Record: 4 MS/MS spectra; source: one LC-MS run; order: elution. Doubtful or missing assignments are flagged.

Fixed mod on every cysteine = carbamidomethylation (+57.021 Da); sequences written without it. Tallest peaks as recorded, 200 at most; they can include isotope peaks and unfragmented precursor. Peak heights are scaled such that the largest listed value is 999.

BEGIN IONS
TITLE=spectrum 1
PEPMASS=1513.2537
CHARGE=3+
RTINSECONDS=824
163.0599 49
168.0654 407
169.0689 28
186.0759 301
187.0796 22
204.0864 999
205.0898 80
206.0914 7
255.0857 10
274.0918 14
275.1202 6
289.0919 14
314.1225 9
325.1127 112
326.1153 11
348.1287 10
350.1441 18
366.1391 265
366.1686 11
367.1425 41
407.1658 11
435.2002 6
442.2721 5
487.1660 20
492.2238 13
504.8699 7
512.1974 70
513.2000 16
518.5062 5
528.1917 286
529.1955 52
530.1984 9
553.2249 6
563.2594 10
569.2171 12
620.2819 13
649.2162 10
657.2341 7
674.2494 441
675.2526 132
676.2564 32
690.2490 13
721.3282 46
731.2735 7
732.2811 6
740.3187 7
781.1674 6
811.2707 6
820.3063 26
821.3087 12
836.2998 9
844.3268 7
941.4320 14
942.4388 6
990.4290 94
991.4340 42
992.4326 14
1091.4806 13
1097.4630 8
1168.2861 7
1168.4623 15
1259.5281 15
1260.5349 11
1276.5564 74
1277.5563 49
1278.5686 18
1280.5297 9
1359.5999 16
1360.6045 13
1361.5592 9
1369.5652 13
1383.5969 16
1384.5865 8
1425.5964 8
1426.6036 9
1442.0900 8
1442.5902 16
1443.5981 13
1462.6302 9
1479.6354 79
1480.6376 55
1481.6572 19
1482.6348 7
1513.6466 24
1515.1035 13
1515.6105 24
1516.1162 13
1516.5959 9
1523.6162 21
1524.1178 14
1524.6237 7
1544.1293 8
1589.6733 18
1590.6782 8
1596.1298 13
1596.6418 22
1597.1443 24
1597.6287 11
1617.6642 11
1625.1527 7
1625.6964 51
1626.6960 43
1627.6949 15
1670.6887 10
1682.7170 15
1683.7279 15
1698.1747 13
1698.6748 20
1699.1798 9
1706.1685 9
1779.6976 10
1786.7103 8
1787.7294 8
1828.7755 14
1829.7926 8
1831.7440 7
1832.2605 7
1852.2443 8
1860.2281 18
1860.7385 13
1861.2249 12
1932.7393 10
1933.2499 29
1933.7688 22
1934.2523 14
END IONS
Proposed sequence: NATPGDTGAGCQK carrying about 3260 Da of N-glycan of unsettled composition, taking the precursor as the M+1 isotope peak
Reliability: high
Runners-up: none found
Interpreted peaks: 492.2238 (y4), 563.2594 (y5), 620.2819 (y6), 721.3282 (y7), 990.4290 (y10), 1091.4806 (y11), 168.0654 (HexNAc-2H2O oxonium), 186.0759 (HexNAc-H2O oxonium), 204.0864 (HexNAc oxonium), 274.0918 (NeuAc-H2O oxonium), 366.1391 (HexHexNAc oxonium), 512.1974 (HexHexNAcFuc oxonium), 528.1917 (Hex2HexNAc oxonium), 1276.5564 (Y0), 1479.6354 (Y1), 1625.6964 (Y1+Fuc), 1682.7170 (Y2), 1828.7755 (Y2+Fuc), 169.0689 (HexNAc-2H2O oxonium isotope), 187.0796 (HexNAc-H2O oxonium isotope), 205.0898 (HexNAc oxonium isotope), 206.0914 (HexNAc oxonium 2nd isotope), 367.1425 (HexHexNAc oxonium isotope), 513.2000 (HexHexNAcFuc oxonium isotope), 529.1955 (Hex2HexNAc oxonium isotope), 530.1984 (Hex2HexNAc oxonium 2nd isotope), 991.4340 (y10 isotope), 992.4326 (y10 2nd isotope), 1277.5563 (Y0 isotope), 1278.5686 (Y0 2nd isotope), 1480.6376 (Y1 isotope), 1626.6960 (Y1+Fuc isotope), 1627.6949 (Y1+Fuc 2nd isotope), 1683.7279 (Y2 isotope), 1829.7926 (Y2+Fuc isotope)

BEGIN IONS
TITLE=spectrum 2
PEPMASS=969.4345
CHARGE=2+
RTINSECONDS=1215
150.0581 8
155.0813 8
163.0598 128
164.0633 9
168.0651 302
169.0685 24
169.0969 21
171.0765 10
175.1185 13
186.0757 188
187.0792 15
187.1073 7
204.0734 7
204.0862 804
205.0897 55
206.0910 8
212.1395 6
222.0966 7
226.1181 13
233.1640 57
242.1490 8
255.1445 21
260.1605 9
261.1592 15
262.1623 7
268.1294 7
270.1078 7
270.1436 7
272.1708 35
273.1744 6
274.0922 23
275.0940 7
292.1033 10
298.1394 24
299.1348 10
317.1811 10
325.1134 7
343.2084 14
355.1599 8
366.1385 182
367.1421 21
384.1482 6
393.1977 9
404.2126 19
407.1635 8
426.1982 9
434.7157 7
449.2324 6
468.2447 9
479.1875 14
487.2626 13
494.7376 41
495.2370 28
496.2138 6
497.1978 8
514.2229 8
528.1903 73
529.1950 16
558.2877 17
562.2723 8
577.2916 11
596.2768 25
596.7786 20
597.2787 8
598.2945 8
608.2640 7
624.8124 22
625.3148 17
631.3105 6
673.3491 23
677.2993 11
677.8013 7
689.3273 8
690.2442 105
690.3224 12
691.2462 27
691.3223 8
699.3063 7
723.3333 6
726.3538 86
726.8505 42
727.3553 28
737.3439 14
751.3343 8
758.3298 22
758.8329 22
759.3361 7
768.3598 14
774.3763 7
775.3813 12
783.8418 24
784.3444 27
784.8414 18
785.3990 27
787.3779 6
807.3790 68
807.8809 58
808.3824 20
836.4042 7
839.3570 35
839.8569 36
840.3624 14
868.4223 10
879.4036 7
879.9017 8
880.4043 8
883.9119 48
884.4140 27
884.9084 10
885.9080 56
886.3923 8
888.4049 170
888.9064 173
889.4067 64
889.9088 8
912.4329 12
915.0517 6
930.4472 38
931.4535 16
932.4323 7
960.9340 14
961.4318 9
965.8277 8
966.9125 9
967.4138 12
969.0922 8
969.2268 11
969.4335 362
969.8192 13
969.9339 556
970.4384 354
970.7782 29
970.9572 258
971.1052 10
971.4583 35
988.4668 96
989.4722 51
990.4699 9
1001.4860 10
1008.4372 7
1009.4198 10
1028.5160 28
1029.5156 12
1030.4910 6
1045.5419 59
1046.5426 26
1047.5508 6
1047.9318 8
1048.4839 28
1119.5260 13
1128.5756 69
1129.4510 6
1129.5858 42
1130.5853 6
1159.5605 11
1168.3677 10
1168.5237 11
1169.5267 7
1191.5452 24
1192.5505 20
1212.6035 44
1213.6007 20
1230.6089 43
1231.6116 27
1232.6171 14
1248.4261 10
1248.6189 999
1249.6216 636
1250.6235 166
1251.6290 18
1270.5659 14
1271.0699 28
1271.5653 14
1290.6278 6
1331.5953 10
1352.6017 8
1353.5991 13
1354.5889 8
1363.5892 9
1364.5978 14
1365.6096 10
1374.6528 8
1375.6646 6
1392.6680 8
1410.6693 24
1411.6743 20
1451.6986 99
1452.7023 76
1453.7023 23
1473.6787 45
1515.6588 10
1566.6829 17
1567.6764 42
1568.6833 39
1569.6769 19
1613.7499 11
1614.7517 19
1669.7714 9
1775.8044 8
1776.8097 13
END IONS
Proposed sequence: FLPSN[+892.3172]GSAPR
Reliability: high
Runners-up: none found
Precursor mass error: +1.0 ppm
Interpreted peaks: 175.1185 (y1), 272.1708 (y2), 343.2084 (y3), 487.2626 (y5), 261.1592 (b2), 255.1445 (y2-NH3), 768.3598 (y8-NH3), 233.1640 (a2), 168.0651 (HexNAc-2H2O oxonium), 186.0757 (HexNAc-H2O oxonium), 204.0862 (HexNAc oxonium), 366.1385 (HexHexNAc oxonium), 528.1903 (Hex2HexNAc oxonium), 624.8124 (Y1^2), 726.3538 (Y2^2), 807.3790 (Y3^2), 888.4049 (Y4^2), 1045.5419 (Y0), 1248.6189 (Y1), 1451.6986 (Y2), 1613.7499 (Y3), 969.4335 (prec^2), 169.0969 (internal-AP), 299.1348 (internal-PSN), 514.2229 (internal-PSNGSA), 169.0685 (HexNAc-2H2O oxonium isotope), 187.0792 (HexNAc-H2O oxonium isotope), 205.0897 (HexNAc oxonium isotope), 206.0910 (HexNAc oxonium 2nd isotope), 273.1744 (y2 isotope), 367.1421 (HexHexNAc oxonium isotope), 529.1950 (Hex2HexNAc oxonium isotope), 625.3148 (Y1^2 isotope), 726.8505 (Y2^2 isotope), 727.3553 (Y2^2 2nd isotope), 807.8809 (Y3^2 isotope), 808.3824 (Y3^2 2nd isotope), 888.9064 (Y4^2 isotope), 889.4067 (Y4^2 2nd isotope), 889.9088 (Y4^2 3rd isotope), 969.9339 (prec^2 isotope), 970.4384 (prec^2 2nd isotope), 1046.5426 (Y0 isotope), 1047.5508 (Y0 2nd isotope), 1249.6216 (Y1 isotope), 1250.6235 (Y1 2nd isotope), 1251.6290 (Y1 3rd isotope), 1452.7023 (Y2 isotope), 1453.7023 (Y2 2nd isotope), 1614.7517 (Y3 isotope)

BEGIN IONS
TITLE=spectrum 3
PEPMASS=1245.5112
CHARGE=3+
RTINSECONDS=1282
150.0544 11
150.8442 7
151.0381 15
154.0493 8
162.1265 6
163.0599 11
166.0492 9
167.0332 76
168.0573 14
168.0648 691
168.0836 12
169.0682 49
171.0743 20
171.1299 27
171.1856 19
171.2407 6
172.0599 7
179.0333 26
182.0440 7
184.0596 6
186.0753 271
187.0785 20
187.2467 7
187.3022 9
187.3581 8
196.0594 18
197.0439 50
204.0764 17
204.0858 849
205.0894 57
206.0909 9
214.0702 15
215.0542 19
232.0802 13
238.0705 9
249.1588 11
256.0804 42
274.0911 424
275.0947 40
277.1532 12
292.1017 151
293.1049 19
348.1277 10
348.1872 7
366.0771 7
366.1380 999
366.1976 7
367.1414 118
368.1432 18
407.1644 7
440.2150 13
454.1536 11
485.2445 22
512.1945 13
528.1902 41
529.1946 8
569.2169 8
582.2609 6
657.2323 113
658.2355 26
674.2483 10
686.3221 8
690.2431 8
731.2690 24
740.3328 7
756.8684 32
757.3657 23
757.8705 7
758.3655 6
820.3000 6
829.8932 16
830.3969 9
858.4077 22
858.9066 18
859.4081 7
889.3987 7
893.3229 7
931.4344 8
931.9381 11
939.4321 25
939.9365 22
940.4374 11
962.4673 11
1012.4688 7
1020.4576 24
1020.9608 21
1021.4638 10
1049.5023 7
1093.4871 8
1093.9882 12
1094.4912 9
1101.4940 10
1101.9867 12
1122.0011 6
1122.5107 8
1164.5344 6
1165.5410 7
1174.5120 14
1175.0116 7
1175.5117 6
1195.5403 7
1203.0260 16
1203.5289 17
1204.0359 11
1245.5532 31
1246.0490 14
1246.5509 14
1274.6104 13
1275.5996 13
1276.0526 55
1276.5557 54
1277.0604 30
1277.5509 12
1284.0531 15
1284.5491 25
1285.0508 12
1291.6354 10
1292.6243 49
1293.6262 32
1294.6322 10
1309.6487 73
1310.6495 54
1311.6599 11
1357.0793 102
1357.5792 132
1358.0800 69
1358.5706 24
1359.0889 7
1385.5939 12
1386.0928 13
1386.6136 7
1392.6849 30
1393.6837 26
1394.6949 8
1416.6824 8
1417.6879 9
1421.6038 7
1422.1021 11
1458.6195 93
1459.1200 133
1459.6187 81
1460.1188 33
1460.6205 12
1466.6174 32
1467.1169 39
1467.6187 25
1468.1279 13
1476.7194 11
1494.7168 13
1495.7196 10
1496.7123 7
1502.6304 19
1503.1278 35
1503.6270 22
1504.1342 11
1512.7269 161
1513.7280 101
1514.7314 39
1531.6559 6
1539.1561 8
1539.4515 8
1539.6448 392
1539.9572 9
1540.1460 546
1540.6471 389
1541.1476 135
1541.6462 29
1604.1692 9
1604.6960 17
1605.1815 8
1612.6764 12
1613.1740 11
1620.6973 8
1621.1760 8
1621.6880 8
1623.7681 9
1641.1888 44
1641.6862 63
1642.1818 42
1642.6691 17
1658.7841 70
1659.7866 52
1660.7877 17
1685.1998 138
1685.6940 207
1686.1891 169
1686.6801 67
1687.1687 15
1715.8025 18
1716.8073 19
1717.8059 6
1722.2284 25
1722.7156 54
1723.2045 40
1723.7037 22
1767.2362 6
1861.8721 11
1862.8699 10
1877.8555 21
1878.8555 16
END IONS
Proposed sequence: YLYLASN[+2424.8671]HSNK
Reliability: high
Runners-up: none found
Precursor mass error: -0.4 ppm
Interpreted peaks: 485.2445 (y4), 277.1532 (b2), 440.2150 (b3), 962.4673 (b8), 249.1588 (a2), 168.0648 (HexNAc-2H2O oxonium), 186.0753 (HexNAc-H2O oxonium), 204.0858 (HexNAc oxonium), 274.0911 (NeuAc-H2O oxonium), 292.1017 (NeuAc oxonium), 366.1380 (HexHexNAc oxonium), 512.1945 (HexHexNAcFuc oxonium), 528.1902 (Hex2HexNAc oxonium), 657.2323 (HexHexNAcNeuAc oxonium), 756.8684 (Y1^2), 829.8932 (Y1+Fuc^2), 858.4077 (Y2^2), 939.4321 (Y3^2), 1020.4576 (Y4^2), 1101.4940 (Y5^2), 1309.6487 (Y0), 1512.7269 (Y1), 1658.7841 (Y1+Fuc), 1715.8025 (Y2), 1861.8721 (Y2+Fuc), 1877.8555 (Y3), 169.0682 (HexNAc-2H2O oxonium isotope), 187.0785 (HexNAc-H2O oxonium isotope), 205.0894 (HexNAc oxonium isotope), 206.0909 (HexNAc oxonium 2nd isotope), 275.0947 (NeuAc-H2O oxonium isotope), 293.1049 (NeuAc oxonium isotope), 367.1414 (HexHexNAc oxonium isotope), 368.1432 (HexHexNAc oxonium 2nd isotope), 529.1946 (Hex2HexNAc oxonium isotope), 658.2355 (HexHexNAcNeuAc oxonium isotope), 757.3657 (Y1^2 isotope), 757.8705 (Y1^2 2nd isotope), 758.3655 (Y1^2 3rd isotope), 830.3969 (Y1+Fuc^2 isotope), 858.9066 (Y2^2 isotope), 859.4081 (Y2^2 2nd isotope), 939.9365 (Y3^2 isotope), 940.4374 (Y3^2 2nd isotope), 1020.9608 (Y4^2 isotope), 1021.4638 (Y4^2 2nd isotope), 1101.9867 (Y5^2 isotope), 1310.6495 (Y0 isotope), 1311.6599 (Y0 2nd isotope), 1513.7280 (Y1 isotope), 1514.7314 (Y1 2nd isotope), 1659.7866 (Y1+Fuc isotope), 1660.7877 (Y1+Fuc 2nd isotope), 1716.8073 (Y2 isotope), 1717.8059 (Y2 2nd isotope), 1862.8699 (Y2+Fuc isotope), 1878.8555 (Y3 isotope)

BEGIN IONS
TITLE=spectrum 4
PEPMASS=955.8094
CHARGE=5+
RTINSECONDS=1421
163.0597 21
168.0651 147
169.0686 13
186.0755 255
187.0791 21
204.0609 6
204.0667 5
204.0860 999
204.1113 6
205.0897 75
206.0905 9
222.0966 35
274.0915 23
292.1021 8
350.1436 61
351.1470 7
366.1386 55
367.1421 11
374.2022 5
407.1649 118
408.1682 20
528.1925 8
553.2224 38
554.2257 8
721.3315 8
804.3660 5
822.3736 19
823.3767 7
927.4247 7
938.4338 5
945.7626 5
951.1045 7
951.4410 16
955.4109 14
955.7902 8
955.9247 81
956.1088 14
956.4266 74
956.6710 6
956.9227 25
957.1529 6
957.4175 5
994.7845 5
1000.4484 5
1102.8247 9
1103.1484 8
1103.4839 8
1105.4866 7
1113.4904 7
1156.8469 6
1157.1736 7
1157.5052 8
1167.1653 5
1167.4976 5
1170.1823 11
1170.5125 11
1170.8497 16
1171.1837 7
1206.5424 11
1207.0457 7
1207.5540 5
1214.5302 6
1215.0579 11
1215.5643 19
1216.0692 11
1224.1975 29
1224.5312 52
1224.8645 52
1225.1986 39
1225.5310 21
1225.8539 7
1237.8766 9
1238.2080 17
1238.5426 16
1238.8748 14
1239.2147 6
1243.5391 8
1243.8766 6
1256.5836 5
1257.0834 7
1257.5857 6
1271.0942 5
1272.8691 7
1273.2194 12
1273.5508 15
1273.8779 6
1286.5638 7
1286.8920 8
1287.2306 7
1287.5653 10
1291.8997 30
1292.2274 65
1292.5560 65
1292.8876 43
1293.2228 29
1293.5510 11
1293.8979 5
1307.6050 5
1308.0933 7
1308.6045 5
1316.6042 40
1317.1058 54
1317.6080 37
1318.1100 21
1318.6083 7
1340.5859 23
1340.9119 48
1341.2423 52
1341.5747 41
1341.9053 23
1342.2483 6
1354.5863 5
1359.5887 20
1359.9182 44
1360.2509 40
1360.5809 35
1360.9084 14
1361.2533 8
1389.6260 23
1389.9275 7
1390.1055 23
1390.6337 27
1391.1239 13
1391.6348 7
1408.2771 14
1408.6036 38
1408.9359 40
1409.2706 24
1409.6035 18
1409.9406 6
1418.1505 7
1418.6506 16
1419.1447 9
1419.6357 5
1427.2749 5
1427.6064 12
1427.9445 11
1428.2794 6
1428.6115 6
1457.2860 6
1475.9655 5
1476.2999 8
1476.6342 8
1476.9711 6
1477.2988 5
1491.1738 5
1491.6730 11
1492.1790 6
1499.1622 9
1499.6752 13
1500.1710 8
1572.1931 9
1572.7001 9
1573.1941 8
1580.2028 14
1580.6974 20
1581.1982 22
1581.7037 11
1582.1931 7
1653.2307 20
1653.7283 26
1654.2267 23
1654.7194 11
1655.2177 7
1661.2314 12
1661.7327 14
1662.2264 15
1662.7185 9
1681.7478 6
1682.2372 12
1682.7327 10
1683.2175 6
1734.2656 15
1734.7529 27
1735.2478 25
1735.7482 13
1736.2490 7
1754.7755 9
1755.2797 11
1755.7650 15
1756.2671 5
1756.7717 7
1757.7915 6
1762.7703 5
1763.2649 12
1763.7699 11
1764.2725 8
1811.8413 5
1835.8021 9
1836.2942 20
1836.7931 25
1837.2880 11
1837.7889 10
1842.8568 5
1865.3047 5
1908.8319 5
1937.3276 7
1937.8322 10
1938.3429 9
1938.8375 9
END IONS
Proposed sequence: unknown

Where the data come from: Proteolysis: trypsin. Spectra were acquired by HCD fragmentation.